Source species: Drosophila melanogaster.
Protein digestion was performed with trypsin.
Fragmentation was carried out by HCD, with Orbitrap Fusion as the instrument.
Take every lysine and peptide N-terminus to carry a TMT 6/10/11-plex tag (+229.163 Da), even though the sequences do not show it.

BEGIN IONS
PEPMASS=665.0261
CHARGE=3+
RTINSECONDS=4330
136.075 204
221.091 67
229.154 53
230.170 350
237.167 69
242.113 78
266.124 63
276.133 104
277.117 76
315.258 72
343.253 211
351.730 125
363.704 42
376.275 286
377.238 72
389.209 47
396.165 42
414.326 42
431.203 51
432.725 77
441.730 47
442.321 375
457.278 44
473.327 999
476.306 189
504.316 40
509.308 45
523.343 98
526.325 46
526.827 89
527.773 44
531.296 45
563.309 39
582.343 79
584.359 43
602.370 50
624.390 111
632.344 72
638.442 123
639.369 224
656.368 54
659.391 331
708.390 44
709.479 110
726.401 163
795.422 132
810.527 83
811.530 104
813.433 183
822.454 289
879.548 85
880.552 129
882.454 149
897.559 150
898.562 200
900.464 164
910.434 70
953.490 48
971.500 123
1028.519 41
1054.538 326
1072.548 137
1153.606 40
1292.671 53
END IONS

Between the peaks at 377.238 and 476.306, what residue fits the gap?
The spacing of 99.068 matches valine (V), whose residue mass is 99.068.

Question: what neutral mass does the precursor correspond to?
1992.056 Da, obtained as 3 × (m/z − 1.00728).

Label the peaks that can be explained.
* 376.275 = y_1+
* 473.327 = y_2+
* 237.167 = y_2++
* 602.370 = y_3+
* 659.391 = y_4+
* 822.454 = y_5+
* 377.238 = b_1+
* 476.306 = b_2+
* 639.369 = b_3+
* 726.401 = b_4+
* 813.433 = b_5+
* 900.464 = b_6+
* 971.500 = b_7+
* 1072.548 = b_8+
* 584.359 = y_3-H2O+
* 708.390 = b_4-H2O+
* 795.422 = b_5-H2O+
* 882.454 = b_6-H2O+
* 953.490 = b_7-H2O+
* 1054.538 = b_8-H2O+
* 1153.606 = b_9-H2O+
* 221.091 = internal YG
* 136.075 = Imm-Y
* 230.170 = tag ion

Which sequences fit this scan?
FVYSSSATVYGEPK
ID confidence: confident, 99%
Alternative assignments: nothing close

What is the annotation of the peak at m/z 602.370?
m/z: 602.370 | Ion: y_3+ | Description: the last 3 residues (EPK), charge 1+

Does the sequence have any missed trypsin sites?
None.